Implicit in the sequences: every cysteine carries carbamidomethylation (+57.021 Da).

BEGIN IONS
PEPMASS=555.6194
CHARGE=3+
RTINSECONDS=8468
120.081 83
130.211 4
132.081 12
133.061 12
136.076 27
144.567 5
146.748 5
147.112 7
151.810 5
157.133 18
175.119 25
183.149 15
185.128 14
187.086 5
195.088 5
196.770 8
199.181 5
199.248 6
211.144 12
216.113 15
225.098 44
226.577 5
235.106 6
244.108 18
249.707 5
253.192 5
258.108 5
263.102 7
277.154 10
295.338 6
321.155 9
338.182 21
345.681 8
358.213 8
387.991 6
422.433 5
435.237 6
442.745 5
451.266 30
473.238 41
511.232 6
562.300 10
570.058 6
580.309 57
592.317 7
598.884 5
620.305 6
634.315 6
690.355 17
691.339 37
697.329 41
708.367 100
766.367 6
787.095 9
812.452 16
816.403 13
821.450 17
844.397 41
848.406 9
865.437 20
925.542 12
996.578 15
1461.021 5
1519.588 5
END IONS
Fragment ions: imm F (120.081), imm Y (136.076), y1 (175.119), internal PL-CO (183.149), internal PL (211.144), b2 (225.098), internal FD-CO (235.106), internal QE (258.108), internal FD (263.102), internal LY (277.154), y2-NH3 (321.155), y2 (338.182), y5-H2O^2 (345.681), internal PLF (358.213), b4 (435.237), y3 (451.266), internal PLFD (473.238), y4-H2O (562.300), y4 (580.309), internal PLFDF (620.305), y5-H2O (690.355), y5-NH3 (691.339), b6 (697.329), y5 (708.367), a7 (816.403), y6 (821.450), b7 (844.397)
Proposed peptide: SHPLFDFIQELYR
Assignment confidence: confident
Theoretical neutral mass: 1663.8358 Da
Mass error: +0.3 ppm
Intensity explained: 69%
Protein match: 5'-3' exoribonuclease (xrn2, A0A8C4FAW2)
Protein positions: 700-712
Protein's organism: Dicentrarchus labrax
Precursor neutral mass: 1663.836 Da
Residues the ladder does not order: S1-H2, P3-L4, F5-D6

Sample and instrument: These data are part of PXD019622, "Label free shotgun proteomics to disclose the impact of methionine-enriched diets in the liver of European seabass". The sample was obtained from Dicentrarchus labrax. The peptides come from proteins digested with trypsin. The instrument was Q Exactive.